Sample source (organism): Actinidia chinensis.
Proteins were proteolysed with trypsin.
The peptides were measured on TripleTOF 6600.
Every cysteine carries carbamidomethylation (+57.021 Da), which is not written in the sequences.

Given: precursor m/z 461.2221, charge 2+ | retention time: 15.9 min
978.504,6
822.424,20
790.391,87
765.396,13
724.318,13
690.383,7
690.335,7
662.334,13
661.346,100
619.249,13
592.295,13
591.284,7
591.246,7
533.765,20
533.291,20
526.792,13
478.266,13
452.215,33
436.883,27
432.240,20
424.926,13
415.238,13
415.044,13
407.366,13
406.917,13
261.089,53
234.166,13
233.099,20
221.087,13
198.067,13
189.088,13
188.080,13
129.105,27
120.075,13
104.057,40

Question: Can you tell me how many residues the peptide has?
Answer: Residues: 9.

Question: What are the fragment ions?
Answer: {"a2": 233.099, "b2": 261.089, "y4": 432.240, "parent-H2O^2": 452.215, "y5": 533.291, "y7": 661.346, "y8": 790.391}

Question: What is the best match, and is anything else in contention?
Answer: MEGATEGKV (0.99)